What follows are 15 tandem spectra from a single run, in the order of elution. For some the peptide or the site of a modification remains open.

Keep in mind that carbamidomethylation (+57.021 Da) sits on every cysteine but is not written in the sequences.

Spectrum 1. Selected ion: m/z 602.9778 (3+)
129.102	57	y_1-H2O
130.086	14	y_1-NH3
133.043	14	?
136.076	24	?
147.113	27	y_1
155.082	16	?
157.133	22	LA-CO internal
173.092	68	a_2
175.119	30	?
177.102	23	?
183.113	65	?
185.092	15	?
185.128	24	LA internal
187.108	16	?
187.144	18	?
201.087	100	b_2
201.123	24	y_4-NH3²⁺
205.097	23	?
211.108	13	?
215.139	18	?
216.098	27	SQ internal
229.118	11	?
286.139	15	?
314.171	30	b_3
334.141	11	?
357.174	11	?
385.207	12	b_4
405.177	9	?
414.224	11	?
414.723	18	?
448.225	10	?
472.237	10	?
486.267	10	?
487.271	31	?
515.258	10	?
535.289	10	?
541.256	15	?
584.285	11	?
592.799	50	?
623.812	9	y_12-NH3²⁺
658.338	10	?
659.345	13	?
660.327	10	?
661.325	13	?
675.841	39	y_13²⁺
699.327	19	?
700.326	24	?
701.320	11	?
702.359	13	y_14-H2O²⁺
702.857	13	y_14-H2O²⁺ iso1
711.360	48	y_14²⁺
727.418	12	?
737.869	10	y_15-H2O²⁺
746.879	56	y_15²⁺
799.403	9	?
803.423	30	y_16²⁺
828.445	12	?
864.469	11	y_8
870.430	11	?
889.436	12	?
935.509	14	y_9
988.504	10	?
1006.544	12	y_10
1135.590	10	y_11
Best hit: AELAASQEAAHTHAASLK with an M+1 precursor [0.99]
Molecular formula: C76H124N24O27 | Explained intensity: 49% | Bonds covered: 9 of 17 | Protein: Coiled-coil protein (GL50803_0017574, A8BAA6) | Residues: 433-450

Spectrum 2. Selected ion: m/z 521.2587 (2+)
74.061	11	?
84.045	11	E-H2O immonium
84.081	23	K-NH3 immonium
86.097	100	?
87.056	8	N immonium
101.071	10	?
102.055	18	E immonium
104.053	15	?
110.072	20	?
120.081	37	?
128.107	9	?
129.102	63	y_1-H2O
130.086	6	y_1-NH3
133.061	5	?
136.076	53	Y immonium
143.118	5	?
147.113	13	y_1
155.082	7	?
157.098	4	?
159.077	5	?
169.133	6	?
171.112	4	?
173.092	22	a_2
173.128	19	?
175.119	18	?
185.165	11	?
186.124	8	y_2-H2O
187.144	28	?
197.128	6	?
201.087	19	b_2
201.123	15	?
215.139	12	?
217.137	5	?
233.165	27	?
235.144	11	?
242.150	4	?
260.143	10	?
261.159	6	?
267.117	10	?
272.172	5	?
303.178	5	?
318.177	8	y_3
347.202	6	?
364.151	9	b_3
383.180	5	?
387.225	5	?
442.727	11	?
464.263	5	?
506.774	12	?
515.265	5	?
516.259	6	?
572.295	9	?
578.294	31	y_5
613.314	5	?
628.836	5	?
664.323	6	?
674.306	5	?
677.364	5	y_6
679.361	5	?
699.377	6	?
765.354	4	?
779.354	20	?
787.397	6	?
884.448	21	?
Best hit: AEYVPYNGK with an M+1 precursor [0.80]

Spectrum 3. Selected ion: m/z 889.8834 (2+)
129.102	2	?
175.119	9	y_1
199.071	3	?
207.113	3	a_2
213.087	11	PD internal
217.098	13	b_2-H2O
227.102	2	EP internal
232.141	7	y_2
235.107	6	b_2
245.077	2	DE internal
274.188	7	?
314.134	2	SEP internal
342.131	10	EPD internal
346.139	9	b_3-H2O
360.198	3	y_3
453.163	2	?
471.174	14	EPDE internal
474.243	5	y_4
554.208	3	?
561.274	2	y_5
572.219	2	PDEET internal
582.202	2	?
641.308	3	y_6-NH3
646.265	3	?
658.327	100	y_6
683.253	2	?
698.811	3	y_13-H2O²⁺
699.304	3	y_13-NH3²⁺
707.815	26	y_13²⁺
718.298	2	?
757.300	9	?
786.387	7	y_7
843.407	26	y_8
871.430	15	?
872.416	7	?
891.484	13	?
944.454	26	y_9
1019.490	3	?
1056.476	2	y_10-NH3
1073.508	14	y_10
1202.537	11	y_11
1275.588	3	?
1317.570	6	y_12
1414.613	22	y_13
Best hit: FSEPDEETGQPSNQGR with an M+1 precursor [0.99]
Molecular formula: C72H108N22O31 | Explained intensity: 82% | Bonds covered: 14 of 15 | Protein: ATP-dependent RNA helicase (GL50803_0013220, A8BFI5) | Residues: 323-338

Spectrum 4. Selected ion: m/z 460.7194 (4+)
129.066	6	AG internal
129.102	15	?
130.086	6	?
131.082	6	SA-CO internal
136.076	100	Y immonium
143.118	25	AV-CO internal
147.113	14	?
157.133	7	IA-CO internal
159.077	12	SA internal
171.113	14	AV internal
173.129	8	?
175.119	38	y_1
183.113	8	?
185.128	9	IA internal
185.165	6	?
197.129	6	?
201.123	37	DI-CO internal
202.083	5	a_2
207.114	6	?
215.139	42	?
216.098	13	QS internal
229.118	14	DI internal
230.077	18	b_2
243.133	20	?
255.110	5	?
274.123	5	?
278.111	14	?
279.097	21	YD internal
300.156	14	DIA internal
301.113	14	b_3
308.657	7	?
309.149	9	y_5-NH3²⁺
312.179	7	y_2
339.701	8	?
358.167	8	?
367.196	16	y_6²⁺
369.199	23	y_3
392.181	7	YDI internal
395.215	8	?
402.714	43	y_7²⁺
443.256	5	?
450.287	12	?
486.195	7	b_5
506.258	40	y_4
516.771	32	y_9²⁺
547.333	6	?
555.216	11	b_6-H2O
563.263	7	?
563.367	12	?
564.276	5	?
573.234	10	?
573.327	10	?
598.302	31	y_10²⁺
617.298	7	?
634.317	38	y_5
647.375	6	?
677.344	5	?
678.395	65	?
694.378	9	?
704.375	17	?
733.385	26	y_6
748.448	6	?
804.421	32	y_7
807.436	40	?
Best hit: NDAGQSAYDIAVQHGHR with an M+1 precursor [0.99]
Molecular formula: C76H115N27O27 | Explained intensity: 62% | Bonds covered: 12 of 16 | Protein: Ankyrin repeat protein 1 (GL50803_00115478, A8BR64) | Residues: 343-359

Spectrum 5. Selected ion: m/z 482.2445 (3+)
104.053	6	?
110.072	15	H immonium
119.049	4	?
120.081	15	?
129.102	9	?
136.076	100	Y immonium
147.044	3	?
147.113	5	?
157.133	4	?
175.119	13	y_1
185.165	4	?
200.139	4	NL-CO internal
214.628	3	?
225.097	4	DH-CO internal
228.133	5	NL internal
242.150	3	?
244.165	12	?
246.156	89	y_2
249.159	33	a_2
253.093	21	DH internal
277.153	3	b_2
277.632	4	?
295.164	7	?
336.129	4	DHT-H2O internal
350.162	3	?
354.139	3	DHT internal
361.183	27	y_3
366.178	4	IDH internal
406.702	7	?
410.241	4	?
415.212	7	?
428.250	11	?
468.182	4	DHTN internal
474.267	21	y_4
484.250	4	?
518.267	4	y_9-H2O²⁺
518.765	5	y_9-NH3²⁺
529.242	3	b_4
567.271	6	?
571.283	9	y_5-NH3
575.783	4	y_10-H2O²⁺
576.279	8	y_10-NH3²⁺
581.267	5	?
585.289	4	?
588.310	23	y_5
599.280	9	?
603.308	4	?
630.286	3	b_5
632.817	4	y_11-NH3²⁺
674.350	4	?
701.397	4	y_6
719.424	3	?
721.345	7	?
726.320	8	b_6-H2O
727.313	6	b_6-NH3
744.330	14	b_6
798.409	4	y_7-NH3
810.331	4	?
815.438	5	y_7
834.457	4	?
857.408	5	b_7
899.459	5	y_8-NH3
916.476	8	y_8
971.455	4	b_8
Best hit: YIDHTNLNLDAR [0.99]
Molecular formula: C62H97N19O21 | Error: +0.7 ppm | Explained intensity: 74% | Bonds covered: 9 of 11 | Protein: deoxyribose-phosphate aldolase (GL50803_0015127, E2RTX0) | Residues: 43-54

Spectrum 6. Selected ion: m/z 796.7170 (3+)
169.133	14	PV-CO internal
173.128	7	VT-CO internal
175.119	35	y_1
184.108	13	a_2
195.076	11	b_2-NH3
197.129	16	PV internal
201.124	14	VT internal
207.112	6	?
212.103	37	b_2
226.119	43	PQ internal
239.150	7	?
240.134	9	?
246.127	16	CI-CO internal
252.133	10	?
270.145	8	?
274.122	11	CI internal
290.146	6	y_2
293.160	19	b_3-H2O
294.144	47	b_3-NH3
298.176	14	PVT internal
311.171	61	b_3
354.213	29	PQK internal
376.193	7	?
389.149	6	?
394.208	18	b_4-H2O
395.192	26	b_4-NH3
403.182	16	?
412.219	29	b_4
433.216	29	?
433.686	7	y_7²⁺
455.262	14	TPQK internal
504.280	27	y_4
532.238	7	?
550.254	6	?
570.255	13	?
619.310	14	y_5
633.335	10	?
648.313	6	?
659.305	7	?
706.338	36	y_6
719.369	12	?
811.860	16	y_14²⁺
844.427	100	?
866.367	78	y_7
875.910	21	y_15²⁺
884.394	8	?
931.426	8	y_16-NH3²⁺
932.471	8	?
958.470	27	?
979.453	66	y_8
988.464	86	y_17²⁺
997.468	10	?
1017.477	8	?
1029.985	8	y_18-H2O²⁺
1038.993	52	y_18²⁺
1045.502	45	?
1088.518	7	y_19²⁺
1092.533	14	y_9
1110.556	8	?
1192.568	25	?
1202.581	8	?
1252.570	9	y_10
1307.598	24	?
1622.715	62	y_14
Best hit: NPVTPQKPGSECILCSDTIDR with an M+1 precursor [0.99]
Molecular formula: C98H163N29O36S2 | Explained intensity: 70% | Bonds covered: 14 of 20 | Protein: VSP (GL50803_00114674, A8C008) | Residues: 129-149

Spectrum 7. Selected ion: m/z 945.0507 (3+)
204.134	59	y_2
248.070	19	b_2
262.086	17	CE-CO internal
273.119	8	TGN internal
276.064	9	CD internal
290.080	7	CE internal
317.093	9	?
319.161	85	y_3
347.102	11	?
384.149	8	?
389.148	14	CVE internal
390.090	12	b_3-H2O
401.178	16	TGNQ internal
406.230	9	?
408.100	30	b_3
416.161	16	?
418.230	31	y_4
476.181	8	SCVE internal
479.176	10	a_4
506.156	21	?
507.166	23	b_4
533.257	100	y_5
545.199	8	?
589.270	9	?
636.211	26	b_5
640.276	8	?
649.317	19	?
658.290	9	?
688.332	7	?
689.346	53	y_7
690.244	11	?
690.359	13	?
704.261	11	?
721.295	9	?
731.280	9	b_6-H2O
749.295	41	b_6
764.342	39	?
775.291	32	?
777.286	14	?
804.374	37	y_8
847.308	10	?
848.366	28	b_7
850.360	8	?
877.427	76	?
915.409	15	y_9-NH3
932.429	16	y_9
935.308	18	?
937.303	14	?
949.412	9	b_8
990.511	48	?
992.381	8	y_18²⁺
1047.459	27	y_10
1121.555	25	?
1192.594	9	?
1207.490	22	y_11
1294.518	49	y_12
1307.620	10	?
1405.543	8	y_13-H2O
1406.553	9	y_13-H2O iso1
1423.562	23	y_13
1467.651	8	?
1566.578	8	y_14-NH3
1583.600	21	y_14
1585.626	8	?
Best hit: CSCVELVTGNQCESCDQDGVDVDGK with an M+2 precursor [0.99]
Molecular formula: C108H175N33O48S4 | Explained intensity: 63% | Bonds covered: 19 of 24 | Protein: Tenascin-like protein (GL50803_0014573, A8BMN6) | Residues: 136-160

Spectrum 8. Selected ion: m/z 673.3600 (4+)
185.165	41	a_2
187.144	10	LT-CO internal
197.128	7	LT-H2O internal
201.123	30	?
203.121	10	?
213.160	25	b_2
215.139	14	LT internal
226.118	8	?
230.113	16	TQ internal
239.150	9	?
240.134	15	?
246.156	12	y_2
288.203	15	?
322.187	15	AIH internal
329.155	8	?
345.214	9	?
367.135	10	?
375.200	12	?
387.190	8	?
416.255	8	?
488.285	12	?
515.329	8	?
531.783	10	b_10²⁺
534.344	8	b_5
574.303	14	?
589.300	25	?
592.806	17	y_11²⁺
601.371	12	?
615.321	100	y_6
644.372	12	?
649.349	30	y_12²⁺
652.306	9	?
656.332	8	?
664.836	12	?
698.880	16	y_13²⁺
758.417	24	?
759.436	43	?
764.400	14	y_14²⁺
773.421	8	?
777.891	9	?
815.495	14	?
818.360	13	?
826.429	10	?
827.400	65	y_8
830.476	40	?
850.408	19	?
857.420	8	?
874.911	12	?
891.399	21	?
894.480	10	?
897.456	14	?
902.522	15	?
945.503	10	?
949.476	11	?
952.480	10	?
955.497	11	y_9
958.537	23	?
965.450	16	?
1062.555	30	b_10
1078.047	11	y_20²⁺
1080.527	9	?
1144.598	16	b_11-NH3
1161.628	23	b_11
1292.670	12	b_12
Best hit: IVAIHPTNTDVMVLTQKPDPGSQAR with an M+2 precursor [0.90]
Molecular formula: C116H194N34O37S | Explained intensity: 46% | Bonds covered: 11 of 24 | Protein: Flagellar exit site protein (GL50803_008855, A8BCE5) | Residues: 20-44

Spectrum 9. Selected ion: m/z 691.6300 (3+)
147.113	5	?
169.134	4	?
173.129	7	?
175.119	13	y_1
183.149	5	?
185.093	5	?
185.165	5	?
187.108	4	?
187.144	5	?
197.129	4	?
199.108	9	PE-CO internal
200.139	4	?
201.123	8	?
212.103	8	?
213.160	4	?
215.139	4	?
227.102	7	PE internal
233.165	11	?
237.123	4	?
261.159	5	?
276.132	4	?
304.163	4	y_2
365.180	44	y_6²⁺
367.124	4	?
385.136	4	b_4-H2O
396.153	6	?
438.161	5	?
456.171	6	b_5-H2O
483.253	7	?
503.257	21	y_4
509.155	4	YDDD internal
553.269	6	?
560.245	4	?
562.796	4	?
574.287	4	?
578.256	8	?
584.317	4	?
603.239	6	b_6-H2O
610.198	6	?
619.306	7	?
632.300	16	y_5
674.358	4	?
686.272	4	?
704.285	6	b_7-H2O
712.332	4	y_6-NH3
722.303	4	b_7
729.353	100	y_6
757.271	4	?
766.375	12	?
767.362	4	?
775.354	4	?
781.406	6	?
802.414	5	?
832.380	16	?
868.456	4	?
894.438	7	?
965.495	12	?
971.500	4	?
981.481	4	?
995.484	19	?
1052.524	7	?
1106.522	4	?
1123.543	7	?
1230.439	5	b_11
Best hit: EDGTAFTYDDDIPEAQER with an M+1 precursor [0.90]
Molecular formula: C87H126N22O37 | Explained intensity: 47% | Bonds covered: 7 of 17 | Protein: asparagine--tRNA ligase (GL50803_0014375, A8BTB7) | Residues: 403-420

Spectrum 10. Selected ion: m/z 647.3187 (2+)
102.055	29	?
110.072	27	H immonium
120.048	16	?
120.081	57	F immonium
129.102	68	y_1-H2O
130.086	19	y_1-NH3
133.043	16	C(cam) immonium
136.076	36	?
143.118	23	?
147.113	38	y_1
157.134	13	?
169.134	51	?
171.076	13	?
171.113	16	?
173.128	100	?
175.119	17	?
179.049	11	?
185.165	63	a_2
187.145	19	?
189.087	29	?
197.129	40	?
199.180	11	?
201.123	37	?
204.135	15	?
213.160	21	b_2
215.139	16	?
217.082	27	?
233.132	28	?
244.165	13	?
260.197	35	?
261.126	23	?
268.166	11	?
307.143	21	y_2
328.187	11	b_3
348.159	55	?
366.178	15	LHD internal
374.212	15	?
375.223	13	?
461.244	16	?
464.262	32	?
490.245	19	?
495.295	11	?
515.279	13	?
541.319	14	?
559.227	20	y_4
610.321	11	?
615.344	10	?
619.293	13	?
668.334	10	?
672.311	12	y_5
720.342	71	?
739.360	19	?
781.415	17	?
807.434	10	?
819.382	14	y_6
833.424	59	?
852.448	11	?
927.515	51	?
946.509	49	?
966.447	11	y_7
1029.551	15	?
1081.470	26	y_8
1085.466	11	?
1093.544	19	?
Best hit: VLDFFLHDCK [0.95]
Molecular formula: C60H88N14O16S | Error: +0.4 ppm | Explained intensity: 27% | Bonds covered: 7 of 9 | Protein: ornithine carbamoyltransferase (GL50803_0010311, E2RTT6) | Residues: 316-325

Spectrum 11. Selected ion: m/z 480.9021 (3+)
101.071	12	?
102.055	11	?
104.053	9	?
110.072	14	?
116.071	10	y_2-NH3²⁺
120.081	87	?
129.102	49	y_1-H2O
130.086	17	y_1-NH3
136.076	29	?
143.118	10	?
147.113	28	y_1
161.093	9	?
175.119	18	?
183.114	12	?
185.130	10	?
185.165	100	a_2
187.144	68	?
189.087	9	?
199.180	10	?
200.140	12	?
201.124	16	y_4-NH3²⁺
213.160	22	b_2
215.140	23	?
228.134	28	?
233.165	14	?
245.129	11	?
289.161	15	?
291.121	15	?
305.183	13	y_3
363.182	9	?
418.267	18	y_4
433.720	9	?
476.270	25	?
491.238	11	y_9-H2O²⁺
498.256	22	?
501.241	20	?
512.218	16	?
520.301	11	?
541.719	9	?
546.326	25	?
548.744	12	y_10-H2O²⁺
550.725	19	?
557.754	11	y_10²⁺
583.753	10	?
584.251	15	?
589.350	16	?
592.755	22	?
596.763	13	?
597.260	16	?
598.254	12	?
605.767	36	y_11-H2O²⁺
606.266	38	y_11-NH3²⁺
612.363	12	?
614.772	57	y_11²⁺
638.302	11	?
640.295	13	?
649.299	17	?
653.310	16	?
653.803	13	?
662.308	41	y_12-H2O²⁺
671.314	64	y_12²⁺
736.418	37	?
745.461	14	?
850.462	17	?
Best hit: VLNDDLLSDIGTK with a calcium ion in place of two protons (+37.947 Da); the site is not settled [0.90]

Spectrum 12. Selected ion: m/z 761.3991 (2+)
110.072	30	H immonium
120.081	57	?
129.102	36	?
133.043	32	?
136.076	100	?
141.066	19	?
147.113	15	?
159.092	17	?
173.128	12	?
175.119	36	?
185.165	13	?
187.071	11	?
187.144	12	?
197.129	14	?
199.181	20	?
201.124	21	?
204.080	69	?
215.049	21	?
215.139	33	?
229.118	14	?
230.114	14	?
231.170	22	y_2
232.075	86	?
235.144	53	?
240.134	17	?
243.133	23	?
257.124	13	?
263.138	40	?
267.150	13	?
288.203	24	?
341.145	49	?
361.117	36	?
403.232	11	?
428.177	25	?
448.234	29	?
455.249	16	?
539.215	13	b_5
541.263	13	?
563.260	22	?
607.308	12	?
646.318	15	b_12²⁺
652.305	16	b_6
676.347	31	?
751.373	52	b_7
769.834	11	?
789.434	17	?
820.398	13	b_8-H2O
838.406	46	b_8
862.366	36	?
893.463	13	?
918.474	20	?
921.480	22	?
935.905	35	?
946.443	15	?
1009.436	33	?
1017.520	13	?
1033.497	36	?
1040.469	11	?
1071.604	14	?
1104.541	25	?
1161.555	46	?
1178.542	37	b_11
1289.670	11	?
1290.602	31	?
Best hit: HSNAELVSPDQIVL [0.90]
Molecular formula: C66H108N18O23 | Error: +0.1 ppm | Explained intensity: 14% | Bonds covered: 6 of 13 | Protein: Uncharacterized protein (GL50803_0021628, A8BHN6) | Residues: 61-74

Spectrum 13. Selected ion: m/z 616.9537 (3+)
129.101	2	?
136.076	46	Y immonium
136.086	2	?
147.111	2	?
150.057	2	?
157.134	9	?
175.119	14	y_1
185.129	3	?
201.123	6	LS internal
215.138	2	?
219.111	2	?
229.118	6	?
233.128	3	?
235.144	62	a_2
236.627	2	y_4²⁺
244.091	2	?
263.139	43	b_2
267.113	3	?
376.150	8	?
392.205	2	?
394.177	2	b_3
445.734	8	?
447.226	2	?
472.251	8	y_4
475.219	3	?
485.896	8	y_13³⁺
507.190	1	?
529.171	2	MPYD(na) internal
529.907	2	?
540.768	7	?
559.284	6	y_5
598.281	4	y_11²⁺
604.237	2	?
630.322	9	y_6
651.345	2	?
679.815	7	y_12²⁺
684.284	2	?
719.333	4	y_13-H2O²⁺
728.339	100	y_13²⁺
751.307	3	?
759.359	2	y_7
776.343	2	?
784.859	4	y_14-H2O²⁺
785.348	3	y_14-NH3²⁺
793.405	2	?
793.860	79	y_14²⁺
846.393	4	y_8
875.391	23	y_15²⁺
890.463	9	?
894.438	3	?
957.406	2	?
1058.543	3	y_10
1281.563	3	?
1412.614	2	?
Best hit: VYMPYDVLSEASPAER + a sodium ion in place of a proton (+21.982 Da) (site open) [0.90]
Protein: Arginine deiminase (GL50803_00112103, E2RU36) | Residues: 74-89

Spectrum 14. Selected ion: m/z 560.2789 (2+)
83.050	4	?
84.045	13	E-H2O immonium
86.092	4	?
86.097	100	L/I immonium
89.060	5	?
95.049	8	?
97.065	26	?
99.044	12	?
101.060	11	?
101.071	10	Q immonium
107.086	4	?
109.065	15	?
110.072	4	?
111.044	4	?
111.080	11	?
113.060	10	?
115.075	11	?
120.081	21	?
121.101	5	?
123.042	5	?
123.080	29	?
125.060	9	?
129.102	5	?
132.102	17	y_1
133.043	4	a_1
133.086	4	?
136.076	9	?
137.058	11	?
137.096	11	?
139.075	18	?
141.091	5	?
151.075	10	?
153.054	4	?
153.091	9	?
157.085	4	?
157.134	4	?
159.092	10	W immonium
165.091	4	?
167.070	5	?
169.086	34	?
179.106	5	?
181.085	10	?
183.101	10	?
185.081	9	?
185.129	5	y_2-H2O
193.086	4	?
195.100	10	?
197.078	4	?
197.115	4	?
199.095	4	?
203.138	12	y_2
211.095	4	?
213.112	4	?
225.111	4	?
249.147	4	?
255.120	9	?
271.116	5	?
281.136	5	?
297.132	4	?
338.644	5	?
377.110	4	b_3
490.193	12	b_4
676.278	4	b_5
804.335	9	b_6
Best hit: CSELWQLAL [0.75]

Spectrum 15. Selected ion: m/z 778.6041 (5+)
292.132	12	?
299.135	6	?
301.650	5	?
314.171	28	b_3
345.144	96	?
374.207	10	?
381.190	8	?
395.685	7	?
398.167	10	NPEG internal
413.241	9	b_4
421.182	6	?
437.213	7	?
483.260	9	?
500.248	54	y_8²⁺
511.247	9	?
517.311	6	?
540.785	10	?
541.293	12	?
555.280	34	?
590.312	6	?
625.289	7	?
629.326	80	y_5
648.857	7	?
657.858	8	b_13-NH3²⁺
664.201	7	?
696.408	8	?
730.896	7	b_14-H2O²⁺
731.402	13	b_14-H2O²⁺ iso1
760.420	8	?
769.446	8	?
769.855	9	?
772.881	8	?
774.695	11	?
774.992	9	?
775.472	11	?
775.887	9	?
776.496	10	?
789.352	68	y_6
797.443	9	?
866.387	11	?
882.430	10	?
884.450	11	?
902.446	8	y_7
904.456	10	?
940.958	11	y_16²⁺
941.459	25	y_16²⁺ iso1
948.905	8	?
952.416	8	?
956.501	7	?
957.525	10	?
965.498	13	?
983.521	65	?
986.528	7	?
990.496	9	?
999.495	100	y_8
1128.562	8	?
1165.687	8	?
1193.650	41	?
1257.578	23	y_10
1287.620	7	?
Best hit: AEIVVVHLPQGTSFLTSLNPEGNLLEEPICPDELR with an M+2 precursor [0.55]

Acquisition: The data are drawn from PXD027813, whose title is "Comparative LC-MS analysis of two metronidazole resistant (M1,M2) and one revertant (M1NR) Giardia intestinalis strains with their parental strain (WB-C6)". Sample organism: Giardia lamblia ATCC 50803. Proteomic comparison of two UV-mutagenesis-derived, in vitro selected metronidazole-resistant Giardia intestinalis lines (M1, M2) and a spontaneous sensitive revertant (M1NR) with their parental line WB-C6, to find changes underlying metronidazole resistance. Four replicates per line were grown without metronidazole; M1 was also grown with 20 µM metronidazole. Sample conditions: material: trophozoite cells; medium: TYI-S-33; strain: WB-C6; genotype: parental, metronidazole sensitive. The enzyme used for digestion was trypsin. These are HCD spectra acquired on Q Exactive Plus.